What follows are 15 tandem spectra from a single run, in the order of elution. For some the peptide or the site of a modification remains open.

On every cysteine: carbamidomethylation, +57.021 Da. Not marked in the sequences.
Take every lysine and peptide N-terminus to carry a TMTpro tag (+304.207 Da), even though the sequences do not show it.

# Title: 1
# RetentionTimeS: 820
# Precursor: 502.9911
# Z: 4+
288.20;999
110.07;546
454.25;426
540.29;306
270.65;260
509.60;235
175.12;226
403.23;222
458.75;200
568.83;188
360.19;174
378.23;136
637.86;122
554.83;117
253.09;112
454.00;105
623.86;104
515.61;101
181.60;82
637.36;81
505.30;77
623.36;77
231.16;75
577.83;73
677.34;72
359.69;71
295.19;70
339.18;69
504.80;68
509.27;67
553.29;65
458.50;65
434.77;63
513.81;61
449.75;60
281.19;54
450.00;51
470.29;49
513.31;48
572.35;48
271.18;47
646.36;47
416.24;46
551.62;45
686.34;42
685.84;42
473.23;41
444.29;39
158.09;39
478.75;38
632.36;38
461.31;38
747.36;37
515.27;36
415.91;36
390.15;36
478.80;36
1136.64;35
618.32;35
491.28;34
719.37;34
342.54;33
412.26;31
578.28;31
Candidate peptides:
#1 RQPS[Phospho]IAS[Phospho]QHHDIR | 0.99
Elemental formula: C72[13C]7H132N26[15N]2O29P2
Monoisotopic mass: 2007.9366 Da
Error: -0.6 ppm
Observed mass: 2007.935 Da
Identified fragments: 175.12 [y1], 288.20 [y2], 403.23 [y3], 540.29 [y4], 270.65 [y4++], 677.34 [y5], 339.18 [y5++], 461.31 [b1], 231.16 [b1++], 295.19 [b2++], 158.09 [y1-NH3], 271.18 [y2-NH3], 473.23 [y8-H3PO4++], 572.35 [b2-NH3], 378.23 [b4-H3PO4++], 434.77 [b5-H3PO4++], 470.29 [b6-H3PO4++], 686.34 [b9-H3PO4++], 253.09 [internal HD], 390.15 [internal HHD], 110.07 [H immonium]

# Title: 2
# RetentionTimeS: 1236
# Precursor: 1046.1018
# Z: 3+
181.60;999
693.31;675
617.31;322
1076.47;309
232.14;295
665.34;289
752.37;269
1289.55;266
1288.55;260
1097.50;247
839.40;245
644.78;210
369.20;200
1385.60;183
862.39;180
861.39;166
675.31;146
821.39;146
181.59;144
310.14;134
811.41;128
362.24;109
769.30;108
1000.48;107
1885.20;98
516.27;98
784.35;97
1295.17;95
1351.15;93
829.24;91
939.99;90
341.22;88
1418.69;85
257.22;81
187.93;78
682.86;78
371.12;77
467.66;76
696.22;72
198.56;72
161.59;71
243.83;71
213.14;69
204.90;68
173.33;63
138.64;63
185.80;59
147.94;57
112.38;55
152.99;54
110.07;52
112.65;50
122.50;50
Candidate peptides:
#1 GTSDSSSGNVSEGDS[Phospho]PPDSQEDTFHGR | 0.90
#2 GTSDSSSGNVS[Phospho]EGDSPPDSQEDTFHGR | 0.05
Elemental formula: C116[13C]7H188N35[15N]2O57P
Monoisotopic mass: 3135.2863 Da
Error: -0.9 ppm
Observed mass: 3135.284 Da
Identified fragments for the first candidate: 232.14 [y2], 369.20 [y3], 516.27 [y4], 617.31 [y5], 861.39 [y7], 1076.47 [y9], 1288.55 [y11], 644.78 [y11++], 1385.60 [y12], 693.31 [y12++], 362.24 [b1], 665.34 [b4], 752.37 [b5], 839.40 [b6], 1097.50 [b9], 821.39 [b6-H2O], 811.41 [a6], 310.14 [internal PPD], 110.07 [H immonium], 862.39 [y7 isotope], 1289.55 [y11 isotope]

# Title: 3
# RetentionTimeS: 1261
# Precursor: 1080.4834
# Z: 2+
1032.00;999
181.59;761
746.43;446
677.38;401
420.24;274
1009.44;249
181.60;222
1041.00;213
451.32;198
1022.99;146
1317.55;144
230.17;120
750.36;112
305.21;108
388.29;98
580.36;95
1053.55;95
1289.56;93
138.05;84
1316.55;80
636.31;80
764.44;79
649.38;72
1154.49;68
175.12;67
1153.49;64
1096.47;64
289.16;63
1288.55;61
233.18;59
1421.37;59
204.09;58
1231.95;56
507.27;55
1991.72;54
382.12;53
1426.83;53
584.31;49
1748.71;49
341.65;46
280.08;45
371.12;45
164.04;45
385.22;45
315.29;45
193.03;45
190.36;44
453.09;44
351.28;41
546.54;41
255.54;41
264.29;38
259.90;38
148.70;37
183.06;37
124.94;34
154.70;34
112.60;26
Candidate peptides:
#1 DSENSGDSGYPS[Phospho]EK | 0.99
Elemental formula: C74[13C]14H137N18[15N]4O38P
Monoisotopic mass: 2158.9553 Da
Error: -1.4 ppm
Observed mass: 2158.952 Da
Identified fragments: 451.32 [y1], 580.36 [y2], 420.24 [b1], 507.27 [b2], 636.31 [b3], 750.36 [b4], 1009.44 [b7], 1096.47 [b8], 1153.49 [b9], 1316.55 [b10], 649.38 [y3-H3PO4], 746.43 [y4-H3PO4], 1053.55 [y7-H3PO4], 305.21 [whole tag], 1154.49 [b9 isotope]

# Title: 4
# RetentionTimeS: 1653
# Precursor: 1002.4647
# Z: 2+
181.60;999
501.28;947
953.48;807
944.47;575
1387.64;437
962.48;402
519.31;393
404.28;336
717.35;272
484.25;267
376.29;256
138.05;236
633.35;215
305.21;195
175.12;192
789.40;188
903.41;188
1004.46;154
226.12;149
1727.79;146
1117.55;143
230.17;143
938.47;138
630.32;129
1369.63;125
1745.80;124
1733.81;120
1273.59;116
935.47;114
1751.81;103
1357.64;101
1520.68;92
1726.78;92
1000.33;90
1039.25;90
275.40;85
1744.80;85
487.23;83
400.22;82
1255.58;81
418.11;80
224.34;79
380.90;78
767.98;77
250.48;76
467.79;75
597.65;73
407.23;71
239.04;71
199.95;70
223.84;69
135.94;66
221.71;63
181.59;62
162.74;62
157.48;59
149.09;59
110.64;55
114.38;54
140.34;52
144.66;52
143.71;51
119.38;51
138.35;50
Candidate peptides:
#1 VDNSS[Phospho]LTGESEPQTR | 0.55
#2 VDNS[Phospho]SLTGESEPQTR | 0.40
Observed mass: 2002.915 Da
Identified fragments for the first candidate: 175.12 [y1], 501.28 [y4], 630.32 [y5], 717.35 [y6], 903.41 [y8], 1004.46 [y9], 1117.55 [y10], 404.28 [b1], 519.31 [b2], 633.35 [b3], 484.25 [y4-NH3], 1273.59 [y12-H3PO4], 1387.64 [y13-H3PO4], 789.40 [b5-H3PO4], 376.29 [a1], 953.48 [p-H3PO4++], 226.12 [internal PQ], 305.21 [whole tag]

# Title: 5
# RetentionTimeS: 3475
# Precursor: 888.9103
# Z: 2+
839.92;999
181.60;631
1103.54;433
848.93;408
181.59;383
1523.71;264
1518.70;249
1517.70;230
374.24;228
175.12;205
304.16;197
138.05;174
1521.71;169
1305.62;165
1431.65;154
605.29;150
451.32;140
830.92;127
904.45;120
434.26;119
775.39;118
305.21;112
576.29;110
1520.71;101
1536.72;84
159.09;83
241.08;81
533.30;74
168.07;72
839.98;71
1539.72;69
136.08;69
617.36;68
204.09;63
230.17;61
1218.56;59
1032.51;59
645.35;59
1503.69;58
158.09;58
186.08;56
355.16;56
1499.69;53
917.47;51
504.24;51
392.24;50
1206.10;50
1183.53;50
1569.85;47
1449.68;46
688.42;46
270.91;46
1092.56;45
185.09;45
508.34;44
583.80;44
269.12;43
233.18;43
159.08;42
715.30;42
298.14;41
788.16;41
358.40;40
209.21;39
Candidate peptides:
#1 S[Phospho]SDAQWLTAEER | 0.90
#2 SS[Phospho]DAQWLTAEER | 0.10
Elemental formula: C66[13C]7H115N18[15N]2O29P
Monoisotopic mass: 1775.8052 Da
Error: +0.5 ppm
Observed mass: 1775.806 Da
Identified fragments for the first candidate: 175.12 [y1], 304.16 [y2], 504.24 [y4], 605.29 [y5], 904.45 [y7], 1032.51 [y8], 1103.54 [y9], 158.09 [y1-NH3], 576.29 [b3-H3PO4], 775.39 [b5-H3PO4], 839.92 [p-H3PO4++], 159.09 [W immonium], 305.21 [whole tag]

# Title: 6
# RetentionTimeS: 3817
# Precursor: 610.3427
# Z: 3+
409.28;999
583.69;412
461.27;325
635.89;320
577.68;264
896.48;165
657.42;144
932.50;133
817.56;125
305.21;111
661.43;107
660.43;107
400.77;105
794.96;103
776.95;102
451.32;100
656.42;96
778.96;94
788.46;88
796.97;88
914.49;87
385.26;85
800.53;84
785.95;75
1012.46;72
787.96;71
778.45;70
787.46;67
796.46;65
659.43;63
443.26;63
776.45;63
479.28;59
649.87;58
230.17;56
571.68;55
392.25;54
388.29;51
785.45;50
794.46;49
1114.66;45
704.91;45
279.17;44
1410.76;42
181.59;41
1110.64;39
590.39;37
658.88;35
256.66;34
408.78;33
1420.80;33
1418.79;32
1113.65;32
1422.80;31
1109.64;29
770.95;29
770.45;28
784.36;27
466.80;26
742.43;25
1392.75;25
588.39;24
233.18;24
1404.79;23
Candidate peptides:
#1 SS[Phospho]PQLDPLRK | 0.99
Elemental formula: C65[13C]14H136N17[15N]4O25P
Monoisotopic mass: 1828.0105 Da
Error: -2.3 ppm
Observed mass: 1828.006 Da
Identified fragments: 451.32 [y1], 817.56 [y4], 409.28 [y4++], 466.80 [y5++], 635.89 [y8++], 392.25 [b1], 784.36 [b4], 1012.46 [b6], 590.39 [y2-NH3], 800.53 [y4-NH3], 400.77 [y4-NH3++], 461.27 [b2-H3PO4], 914.49 [b6-H3PO4], 577.68 [p-H3PO4+++], 305.21 [whole tag]

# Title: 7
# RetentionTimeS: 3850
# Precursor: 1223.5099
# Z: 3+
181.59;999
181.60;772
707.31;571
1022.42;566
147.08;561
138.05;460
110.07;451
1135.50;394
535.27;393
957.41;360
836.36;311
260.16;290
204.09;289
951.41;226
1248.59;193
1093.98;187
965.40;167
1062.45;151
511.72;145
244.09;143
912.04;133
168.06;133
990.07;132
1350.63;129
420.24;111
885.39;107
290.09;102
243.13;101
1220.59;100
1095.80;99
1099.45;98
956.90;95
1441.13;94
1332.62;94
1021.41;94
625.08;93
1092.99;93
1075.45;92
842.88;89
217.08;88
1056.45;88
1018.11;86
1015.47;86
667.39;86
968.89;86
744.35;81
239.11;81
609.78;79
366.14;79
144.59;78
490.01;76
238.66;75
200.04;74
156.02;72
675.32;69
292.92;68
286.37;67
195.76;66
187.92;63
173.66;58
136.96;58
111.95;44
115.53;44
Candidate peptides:
#1 DDGDEEGLLTHS[Phospho]EEELEHSQDTDAEDGALQ | 0.70
#2 DDGDEEGLLT[Phospho]HSEEELEHSQDTDAEDGALQ | 0.15
#3 DDGDEEGLLTHSEEELEHS[Phospho]QDTDAEDGALQ | 0.05
Observed mass: 3667.508 Da
Identified fragments for the first candidate: 147.08 [y1], 260.16 [y2], 420.24 [b1], 535.27 [b2], 707.31 [b4], 836.36 [b5], 965.40 [b6], 1022.42 [b7], 1135.50 [b8], 1248.59 [b9], 243.13 [y2-NH3], 842.88 [b13-H3PO4++], 1092.99 [b17-H3PO4++], 1220.59 [a9], 244.09 [internal DGA], 110.07 [H immonium]

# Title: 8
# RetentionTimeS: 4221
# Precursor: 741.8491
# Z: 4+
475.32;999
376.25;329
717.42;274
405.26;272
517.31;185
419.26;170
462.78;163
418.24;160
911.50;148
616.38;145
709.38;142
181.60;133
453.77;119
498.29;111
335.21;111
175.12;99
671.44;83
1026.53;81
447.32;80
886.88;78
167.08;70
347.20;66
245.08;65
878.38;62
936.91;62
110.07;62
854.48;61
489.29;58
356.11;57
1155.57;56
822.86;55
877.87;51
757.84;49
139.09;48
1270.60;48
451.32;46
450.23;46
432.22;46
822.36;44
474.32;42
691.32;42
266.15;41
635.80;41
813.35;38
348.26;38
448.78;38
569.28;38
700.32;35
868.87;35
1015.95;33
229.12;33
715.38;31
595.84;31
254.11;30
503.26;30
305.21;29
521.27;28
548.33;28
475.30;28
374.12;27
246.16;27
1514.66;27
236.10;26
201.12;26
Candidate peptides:
#1 AVPVS[Phospho]PSAVEEDEDEDGHTVVATAR | 0.95
#2 AVPVSPS[Phospho]AVEEDEDEDGHTVVATAR | 0.05
Elemental formula: C115[13C]7H196N31[15N]2O50P
Monoisotopic mass: 2963.3722 Da
Error: -1.7 ppm
Observed mass: 2963.367 Da
Identified fragments for the first candidate: 175.12 [y1], 246.16 [y2], 347.20 [y3], 418.24 [y4], 517.31 [y5], 616.38 [y6], 717.42 [y7], 854.48 [y8], 911.50 [y9], 1026.53 [y10], 1155.57 [y11], 1270.60 [y12], 635.80 [y12++], 700.32 [y13++], 1514.66 [y14], 757.84 [y14++], 822.36 [y15++], 886.88 [y16++], 376.25 [b1], 475.32 [b2], 671.44 [b4], 569.28 [y11-H2O++], 691.32 [y13-H2O++], 813.35 [y15-H2O++], 877.87 [y16-H2O++], 348.26 [a1], 447.32 [a2], 201.12 [internal TV], 229.12 [internal VE], 245.08 [internal ED], 356.11 [internal EED-H2O], 374.12 [internal EED], 110.07 [H immonium], 305.21 [whole tag], 822.86 [y15++ isotope], 878.38 [y16-H2O++ isotope]

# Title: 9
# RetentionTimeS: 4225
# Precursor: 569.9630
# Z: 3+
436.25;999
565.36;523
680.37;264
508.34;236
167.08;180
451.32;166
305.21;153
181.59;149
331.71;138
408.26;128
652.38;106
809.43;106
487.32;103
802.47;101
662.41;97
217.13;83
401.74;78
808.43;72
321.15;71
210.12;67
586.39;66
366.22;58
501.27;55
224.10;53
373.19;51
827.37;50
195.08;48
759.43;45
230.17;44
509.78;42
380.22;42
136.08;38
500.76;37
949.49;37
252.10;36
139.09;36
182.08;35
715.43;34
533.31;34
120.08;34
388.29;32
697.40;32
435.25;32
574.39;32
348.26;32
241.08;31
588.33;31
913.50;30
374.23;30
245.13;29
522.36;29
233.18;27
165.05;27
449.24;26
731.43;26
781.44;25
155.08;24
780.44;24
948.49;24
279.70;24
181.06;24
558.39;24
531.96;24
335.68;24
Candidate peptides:
#1 MPFQAS[Phospho]PGGK | 0.99
Elemental formula: C61[13C]14H121N14[15N]4O22PS
Monoisotopic mass: 1706.8712 Da
Error: -2.4 ppm
Observed mass: 1706.867 Da
Identified fragments: 451.32 [y1], 508.34 [y2], 565.36 [y3], 662.41 [y4], 331.71 [y4++], 436.25 [b1], 533.31 [b2], 680.37 [b3], 808.43 [b4], 731.43 [y5-H3PO4], 366.22 [y5-H3PO4++], 802.47 [y6-H3PO4], 401.74 [y6-H3PO4++], 948.49 [b6-H3PO4], 408.26 [a1], 652.38 [a3], 780.44 [a4], 155.08 [internal PG], 217.13 [internal PF-CO], 245.13 [internal PF], 373.19 [internal PFQ], 120.08 [F immonium], 305.21 [whole tag]

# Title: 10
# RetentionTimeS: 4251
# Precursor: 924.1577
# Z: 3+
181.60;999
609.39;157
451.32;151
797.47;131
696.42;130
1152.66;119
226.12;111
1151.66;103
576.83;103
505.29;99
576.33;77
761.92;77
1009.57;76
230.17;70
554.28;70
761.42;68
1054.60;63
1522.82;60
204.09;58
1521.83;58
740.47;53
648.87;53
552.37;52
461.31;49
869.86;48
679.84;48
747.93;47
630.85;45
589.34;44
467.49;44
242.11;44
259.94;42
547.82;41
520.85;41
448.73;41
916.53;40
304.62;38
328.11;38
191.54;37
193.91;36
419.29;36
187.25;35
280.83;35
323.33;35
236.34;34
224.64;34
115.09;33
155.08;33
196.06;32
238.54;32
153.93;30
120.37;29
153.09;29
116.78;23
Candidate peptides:
#1 RPLS[Phospho]GPDVSTPQPGSLTSGTK | 0.98
Elemental formula: C104[13C]14H199N28[15N]4O41P
Monoisotopic mass: 2769.4559 Da
Error: -1.7 ppm
Observed mass: 2769.451 Da
Identified fragments: 451.32 [y1], 552.37 [y2], 609.39 [y3], 696.42 [y4], 797.47 [y5], 1054.60 [y8], 1151.66 [y9], 576.33 [y9++], 461.31 [b1], 554.28 [b7++], 740.47 [b4-H3PO4], 1009.57 [b7-H3PO4], 505.29 [b7-H3PO4++], 648.87 [b10-H3PO4++], 1521.83 [b12-H3PO4], 761.42 [b12-H3PO4++], 242.11 [internal PGS], 576.83 [y9++ isotope], 761.92 [b12-H3PO4++ isotope], 1152.66 [y9 isotope], 1522.82 [b12-H3PO4 isotope]

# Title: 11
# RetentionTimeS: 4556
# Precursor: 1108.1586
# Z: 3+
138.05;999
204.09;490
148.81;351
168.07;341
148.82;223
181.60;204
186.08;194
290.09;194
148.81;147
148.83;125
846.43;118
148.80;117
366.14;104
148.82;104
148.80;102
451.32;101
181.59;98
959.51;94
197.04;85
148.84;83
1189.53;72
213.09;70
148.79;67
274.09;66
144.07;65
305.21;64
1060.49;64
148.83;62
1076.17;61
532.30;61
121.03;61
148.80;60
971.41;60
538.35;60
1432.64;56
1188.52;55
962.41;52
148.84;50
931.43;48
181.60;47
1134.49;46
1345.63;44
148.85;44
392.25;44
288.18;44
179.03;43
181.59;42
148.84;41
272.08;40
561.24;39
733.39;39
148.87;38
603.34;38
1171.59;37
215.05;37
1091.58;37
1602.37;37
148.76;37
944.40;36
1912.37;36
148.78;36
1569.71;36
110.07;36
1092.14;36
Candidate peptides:
#1 SAS[Phospho]AENIPDLPCDHSGVEGAAGELCPER | 0.85
Elemental formula: C127[13C]7H214N37[15N]2O53PS2
Monoisotopic mass: 3321.4604 Da
Error: -1.9 ppm
Observed mass: 3321.454 Da
Identified fragments: 561.24 [y4], 931.43 [y8], 1188.52 [y11], 392.25 [b1], 944.40 [b6], 962.41 [y18-NH3++], 532.30 [b3-H3PO4], 603.34 [b4-H3PO4], 846.43 [b6-H3PO4], 959.51 [b7-H3PO4], 1171.59 [b9-H3PO4], 110.07 [H immonium], 305.21 [whole tag], 1189.53 [y11 isotope]

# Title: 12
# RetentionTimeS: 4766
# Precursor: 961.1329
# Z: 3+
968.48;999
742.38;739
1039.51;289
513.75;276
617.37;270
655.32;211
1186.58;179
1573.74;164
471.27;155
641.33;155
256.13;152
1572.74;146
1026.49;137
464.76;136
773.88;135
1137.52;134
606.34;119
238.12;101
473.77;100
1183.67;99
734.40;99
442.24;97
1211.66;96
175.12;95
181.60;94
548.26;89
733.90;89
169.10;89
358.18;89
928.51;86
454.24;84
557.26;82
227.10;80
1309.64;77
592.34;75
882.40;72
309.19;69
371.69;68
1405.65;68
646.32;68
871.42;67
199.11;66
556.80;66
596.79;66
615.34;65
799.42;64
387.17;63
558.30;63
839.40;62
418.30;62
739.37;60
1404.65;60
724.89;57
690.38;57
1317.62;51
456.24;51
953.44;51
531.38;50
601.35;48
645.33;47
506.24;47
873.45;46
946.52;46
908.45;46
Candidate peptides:
#1 SRS[Phospho]PVDSPVPASMFAPEPSSPGAAR | 0.80
#2 S[Phospho]RSPVDSPVPASMFAPEPSSPGAAR | 0.15
Observed mass: 2880.377 Da
Identified fragments for the first candidate: 175.12 [y1], 471.27 [y5], 558.30 [y6], 645.33 [y7], 742.38 [y8], 371.69 [y8++], 871.42 [y9], 968.48 [y10], 1039.51 [y11], 1186.58 [y12], 1317.62 [y13], 1404.65 [y14], 1572.74 [y16], 358.18 [b3++], 456.24 [b5++], 1026.49 [b6], 513.75 [b6++], 557.26 [b7++], 1309.64 [b9], 655.32 [b9++], 739.37 [b11++], 454.24 [y5-NH3], 617.37 [b3-H3PO4], 309.19 [b3-H3PO4++], 928.51 [b6-H3PO4], 464.76 [b6-H3PO4++], 548.26 [b7-H2O++], 556.80 [b8-H3PO4++], 596.79 [b8-H2O++], 1211.66 [b9-H3PO4], 606.34 [b9-H3PO4++], 646.32 [b9-H2O++], 690.38 [b11-H3PO4++], 733.90 [b12-H3PO4++], 773.88 [b12-H2O++], 799.42 [b13-H3PO4++], 839.40 [b13-H2O++], 169.10 [internal PA], 199.11 [internal PE-CO], 227.10 [internal PE], 238.12 [internal PAS-H2O], 256.13 [internal PAS], 387.17 [internal PASM], 734.40 [b12-H3PO4++ isotope], 1405.65 [y14 isotope], 1573.74 [y16 isotope]

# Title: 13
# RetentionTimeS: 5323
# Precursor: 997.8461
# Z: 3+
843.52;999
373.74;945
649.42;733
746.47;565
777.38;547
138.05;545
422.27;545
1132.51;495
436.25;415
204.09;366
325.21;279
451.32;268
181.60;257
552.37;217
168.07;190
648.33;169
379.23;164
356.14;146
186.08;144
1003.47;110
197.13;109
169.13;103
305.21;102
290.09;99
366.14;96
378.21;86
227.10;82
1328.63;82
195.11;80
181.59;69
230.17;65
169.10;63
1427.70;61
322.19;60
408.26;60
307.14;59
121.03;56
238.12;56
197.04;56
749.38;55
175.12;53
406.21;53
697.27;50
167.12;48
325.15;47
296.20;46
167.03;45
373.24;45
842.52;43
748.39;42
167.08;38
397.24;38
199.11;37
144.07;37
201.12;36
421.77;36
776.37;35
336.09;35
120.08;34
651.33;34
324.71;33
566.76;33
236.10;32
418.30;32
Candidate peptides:
#1 MPDEPEEPVVTVSS[Phospho]PAVPPPTK | 0.70
#2 MPDEPEEPVVTVS[Phospho]SPAVPPPTK | 0.20
#3 MPDEPEEPVVT[Phospho]VSSPAVPPPTK | 0.10
Observed mass: 2990.516 Da
Identified fragments for the first candidate: 451.32 [y1], 552.37 [y2], 649.42 [y3], 325.21 [y3++], 746.47 [y4], 373.74 [y4++], 843.52 [y5], 422.27 [y5++], 436.25 [b1], 648.33 [b3], 777.38 [b4], 1003.47 [b6], 1132.51 [b7], 1328.63 [b9], 1427.70 [b10], 408.26 [a1], 749.38 [a4], 167.12 [internal PP-CO], 169.10 [internal PA], 169.13 [internal PV-CO], 195.11 [internal PP], 197.13 [internal PV], 199.11 [internal PT], 201.12 [internal VT], 227.10 [internal EP], 296.20 [internal PVV], 336.09 [internal S[Phospho]PA], 356.14 [internal EPE], 397.24 [internal PVVT], 651.33 [internal PEEPVV], 697.27 [internal PDEPEE], 305.21 [whole tag]

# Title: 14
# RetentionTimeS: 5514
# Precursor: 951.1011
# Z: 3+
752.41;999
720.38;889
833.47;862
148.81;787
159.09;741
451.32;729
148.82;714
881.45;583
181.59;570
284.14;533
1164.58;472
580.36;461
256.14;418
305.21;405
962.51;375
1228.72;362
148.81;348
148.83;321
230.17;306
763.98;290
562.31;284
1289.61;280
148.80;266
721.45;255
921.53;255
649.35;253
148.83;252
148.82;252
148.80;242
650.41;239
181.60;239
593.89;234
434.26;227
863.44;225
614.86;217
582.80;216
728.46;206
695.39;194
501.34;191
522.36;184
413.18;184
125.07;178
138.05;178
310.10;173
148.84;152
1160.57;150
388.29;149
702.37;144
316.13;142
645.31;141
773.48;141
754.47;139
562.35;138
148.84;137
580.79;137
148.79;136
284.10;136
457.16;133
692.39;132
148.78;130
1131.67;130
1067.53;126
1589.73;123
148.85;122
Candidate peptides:
#1 EQSALES[Phospho]EEWNPWEGDEK | 0.99
Elemental formula: C109[13C]14H182N25[15N]4O46P
Monoisotopic mass: 2850.2882 Da
Error: -2.4 ppm
Observed mass: 2850.281 Da
Identified fragments: 451.32 [y1], 580.36 [y2], 695.39 [y3], 752.41 [y4], 881.45 [y5], 1067.53 [y6], 1164.58 [y7], 582.80 [y7++], 434.26 [b1], 562.31 [b2], 649.35 [b3], 720.38 [b4], 833.47 [b5], 962.51 [b6], 562.35 [y2-H2O], 863.44 [y5-H2O], 702.37 [b4-H2O], 1160.57 [b8-H3PO4], 1289.61 [b9-H3PO4], 1589.73 [b11-H3PO4], 692.39 [a4], 256.14 [internal PW-CO], 284.14 [internal PW], 316.13 [internal EW], 413.18 [internal PWE], 159.09 [W immonium], 305.21 [whole tag]

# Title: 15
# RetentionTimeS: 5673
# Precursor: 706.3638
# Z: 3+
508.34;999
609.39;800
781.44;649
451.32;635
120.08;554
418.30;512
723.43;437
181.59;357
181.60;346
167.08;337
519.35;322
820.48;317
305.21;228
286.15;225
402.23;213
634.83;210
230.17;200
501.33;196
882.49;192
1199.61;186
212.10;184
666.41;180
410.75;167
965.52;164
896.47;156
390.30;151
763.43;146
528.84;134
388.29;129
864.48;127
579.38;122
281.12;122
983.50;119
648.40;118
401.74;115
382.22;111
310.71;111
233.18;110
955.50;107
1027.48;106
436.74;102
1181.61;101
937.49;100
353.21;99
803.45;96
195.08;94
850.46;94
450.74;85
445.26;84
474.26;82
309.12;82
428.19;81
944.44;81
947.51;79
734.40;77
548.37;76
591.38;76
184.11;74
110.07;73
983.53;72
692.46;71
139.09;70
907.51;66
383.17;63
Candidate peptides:
#1 LTFDTTFS[Phospho]PNTGK | 0.95
Elemental formula: C80[13C]14H148N17[15N]4O31P
Monoisotopic mass: 2116.0739 Da
Error: -2.0 ppm
Observed mass: 2116.070 Da
Identified fragments: 451.32 [y1], 508.34 [y2], 609.39 [y3], 723.43 [y4], 820.48 [y5], 410.75 [y5++], 418.30 [b1], 519.35 [b2], 666.41 [b3], 781.44 [b4], 882.49 [b5], 983.53 [b6], 591.38 [y3-H2O], 353.21 [y4-H2O++], 803.45 [y5-NH3], 401.74 [y5-H2O++], 402.23 [y5-NH3++], 445.26 [y6-H3PO4++], 501.33 [b2-H2O], 648.40 [b3-H2O], 763.43 [b4-H2O], 864.48 [b5-H2O], 965.52 [b6-H2O], 1199.61 [b8-H3PO4], 390.30 [a1], 184.11 [internal PN-CO], 212.10 [internal PN], 120.08 [F immonium], 305.21 [whole tag]

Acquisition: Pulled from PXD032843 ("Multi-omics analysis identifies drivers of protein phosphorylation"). The specimen is from Mus musculus. Experimental condition: strain: Collaborative Cross strains (mixed in multiplex); material: heart; treatment: fasted 6 hours; extract: Fe-NTA phosphopeptide enrichment; multiplexed samples: male and female mice of 58 Collaborative Cross strains plus pooled reference. Protease used: trypsin. Fragmented using HCD.